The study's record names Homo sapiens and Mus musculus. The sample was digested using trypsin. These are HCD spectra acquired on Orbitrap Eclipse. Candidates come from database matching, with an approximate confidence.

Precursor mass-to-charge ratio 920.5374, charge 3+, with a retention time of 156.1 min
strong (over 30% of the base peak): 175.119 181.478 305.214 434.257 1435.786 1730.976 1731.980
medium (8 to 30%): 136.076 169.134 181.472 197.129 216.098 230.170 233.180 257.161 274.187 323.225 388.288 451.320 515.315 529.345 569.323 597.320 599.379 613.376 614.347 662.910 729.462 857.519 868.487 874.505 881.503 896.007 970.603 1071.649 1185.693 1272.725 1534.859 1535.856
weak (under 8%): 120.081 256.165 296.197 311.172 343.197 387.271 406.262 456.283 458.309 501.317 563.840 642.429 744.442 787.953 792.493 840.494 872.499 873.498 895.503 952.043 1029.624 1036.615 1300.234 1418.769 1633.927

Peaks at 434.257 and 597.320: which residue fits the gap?
The distance between the peaks is 163.063, which fits the residue mass of tyrosine (Y), 163.063.

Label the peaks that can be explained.
175.119 = y1; 274.187 = y2; 387.271 = y3; 458.309 = y4; 529.345 = y5; 642.429 = y6; 729.462 = y7; 857.519 = y8; 970.603 = y9; 1071.649 = y10; 1185.693 = y11; 1272.725 = y12; 1435.786 = y13; 1534.859 = y14; 1633.927 = y15; 1730.976 = y16; 434.257 = b1; 597.320 = b2; 1029.624 = b3; 515.315 = b3²⁺; 563.840 = b4²⁺; 613.376 = b5²⁺; 662.910 = b6²⁺; 744.442 = b7²⁺; 787.953 = b8²⁺; 895.503 = b10²⁺; 952.043 = b11²⁺; 257.161 = y2-NH3; 840.494 = y8-NH3; 1418.769 = y13-NH3; 406.262 = a1; 569.323 = a2; 169.134 = internal PV-CO; 197.129 = internal PV; 216.098 = internal NT; 256.165 = internal LAA; 296.197 = internal PVV; 343.197 = internal TIQ; 792.493 = internal YK[TMTpro]PV; 136.076 = Imm-Y; 305.214 = whole tag; 896.007 = b10²⁺ iso1; 1535.856 = y14 iso1; 1731.980 = y16 iso1

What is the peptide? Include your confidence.
[TMTpro]-Q[Deamidated]YK[TMTpro]PVVYSNTIQSLAAIVR (prob. 99%)